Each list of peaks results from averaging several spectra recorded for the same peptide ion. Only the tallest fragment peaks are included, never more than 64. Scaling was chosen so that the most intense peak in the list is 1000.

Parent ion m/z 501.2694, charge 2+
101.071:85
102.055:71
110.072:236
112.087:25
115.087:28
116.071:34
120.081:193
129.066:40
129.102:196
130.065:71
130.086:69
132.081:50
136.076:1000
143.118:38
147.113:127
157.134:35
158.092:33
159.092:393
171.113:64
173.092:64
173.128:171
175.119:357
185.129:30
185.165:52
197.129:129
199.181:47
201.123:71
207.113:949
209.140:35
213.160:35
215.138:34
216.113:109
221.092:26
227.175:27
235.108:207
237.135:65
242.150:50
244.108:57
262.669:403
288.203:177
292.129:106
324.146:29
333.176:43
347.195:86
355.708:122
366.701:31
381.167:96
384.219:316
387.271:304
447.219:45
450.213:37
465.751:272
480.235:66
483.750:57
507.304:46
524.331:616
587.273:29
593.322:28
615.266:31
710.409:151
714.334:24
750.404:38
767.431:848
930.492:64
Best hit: AYGWHVIR
Confidence in the match: confident
PTMs: none
Formula: C48H68N14O10
Share of listed intensity explained: 79%
Organism: Escherichia coli
Order not fixed by the main ion series: none
Peak identities:
101.071:85 <none>
102.055:71 <none>
110.072:236 <immonium H>
112.087:25 <immonium R-NH3>
115.087:28 <none>
116.071:34 <none>
120.081:193 <none>
129.066:40 <none>
129.102:196 <none>
130.065:71 <none>
130.086:69 <none>
132.081:50 <none>
136.076:1000 <immonium Y>
143.118:38 <none>
147.113:127 <none>
157.134:35 <none>
158.092:33 <y1-NH3>
159.092:393 <immonium W>
171.113:64 <none>
173.092:64 <none>
173.128:171 <none>
175.119:357 <y1>
185.129:30 <none>
185.165:52 <int. VI-CO>
197.129:129 <none>
199.181:47 <none>
201.123:71 <none>
207.113:949 <a2>
209.140:35 <int. HV-CO>
213.160:35 <int. VI>
215.138:34 <none>
216.113:109 <int. GW-CO>
221.092:26 <int. YG>
227.175:27 <none>
235.108:207 <b2>
237.135:65 <int. HV>
242.150:50 <none>
244.108:57 <int. GW>
262.669:403 <y4^2>
288.203:177 <y2>
292.129:106 <b3>
324.146:29 <int. WH>
333.176:43 <none>
347.195:86 <y5-NH3^2>
355.708:122 <y5^2>
366.701:31 <none>
381.167:96 <int. GWH>
384.219:316 <y6^2>
387.271:304 <y3>
447.219:45 <none>
450.213:37 <none>
465.751:272 <y7^2>
480.235:66 <int. GWHV>
483.750:57 <none>
507.304:46 <y4-NH3>
524.331:616 <y4>
587.273:29 <a5>
593.322:28 <none>
615.266:31 <b5>
710.409:151 <y5>
714.334:24 <b6>
750.404:38 <y6-NH3>
767.431:848 <y6>
930.492:64 <y7>

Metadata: Organism(s): Escherichia coli. How were the ions fragmented? By HCD.